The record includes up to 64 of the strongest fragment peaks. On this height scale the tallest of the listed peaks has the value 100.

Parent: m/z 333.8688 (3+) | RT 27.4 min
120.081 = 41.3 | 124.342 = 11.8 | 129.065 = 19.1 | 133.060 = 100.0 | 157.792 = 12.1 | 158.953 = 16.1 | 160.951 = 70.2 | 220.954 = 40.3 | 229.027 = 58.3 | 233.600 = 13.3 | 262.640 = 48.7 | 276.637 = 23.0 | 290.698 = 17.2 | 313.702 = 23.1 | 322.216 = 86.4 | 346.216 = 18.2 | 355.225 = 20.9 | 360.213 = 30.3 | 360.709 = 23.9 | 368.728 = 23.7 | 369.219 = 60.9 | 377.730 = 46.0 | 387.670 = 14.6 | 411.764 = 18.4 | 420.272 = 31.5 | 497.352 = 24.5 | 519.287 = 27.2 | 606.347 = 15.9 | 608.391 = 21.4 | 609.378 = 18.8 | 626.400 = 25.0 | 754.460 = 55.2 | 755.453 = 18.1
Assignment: KRVIEQLGG
Confidence: 0.98
Elemental formula: C43H78N14O13
Precursor mass error: -2.7 ppm
Share of listed intensity explained: 37%
Backbone bonds with an ion: 4 of 8
Source protein: V-type proton ATPase subunit H (ATP6V1H, Q9UI12)
Location: 425-433
Species: Homo sapiens
Measured neutral mass: 998.585 Da
Peak identities:
120.081 = 41.3 (none) | 124.342 = 11.8 (none) | 129.065 = 19.1 (none) | 133.060 = 100.0 (y_2) | 157.792 = 12.1 (none) | 158.953 = 16.1 (none) | 160.951 = 70.2 (none) | 220.954 = 40.3 (none) | 229.027 = 58.3 (none) | 233.600 = 13.3 (none) | 262.640 = 48.7 (none) | 276.637 = 23.0 (none) | 290.698 = 17.2 (none) | 313.702 = 23.1 (b_5^2+) | 322.216 = 86.4 (none) | 346.216 = 18.2 (none) | 355.225 = 20.9 (none) | 360.213 = 30.3 (none) | 360.709 = 23.9 (none) | 368.728 = 23.7 (b_6-18^2+) | 369.219 = 60.9 (b_6-17^2+) | 377.730 = 46.0 (b_6^2+) | 387.670 = 14.6 (none) | 411.764 = 18.4 (none) | 420.272 = 31.5 (none) | 497.352 = 24.5 (b_4) | 519.287 = 27.2 (none) | 606.347 = 15.9 (none) | 608.391 = 21.4 (b_5-18) | 609.378 = 18.8 (b_5-17) | 626.400 = 25.0 (b_5) | 754.460 = 55.2 (b_6) | 755.453 = 18.1 (none)

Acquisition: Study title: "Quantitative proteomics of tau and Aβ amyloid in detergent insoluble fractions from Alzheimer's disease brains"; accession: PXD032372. Taxonomy: Homo sapiens. 1% sarkosyl extraction of frontal cortex, 100,000g pellet, trypsin or Lys-N digestion, stable isotope labelled standards, label-free LC-MS/MS on Orbitrap. Experimental condition: material: frontal cortex; clinical group: Alzheimer's disease. Digest: Lys-N. Setup: Orbitrap Eclipse, HCD.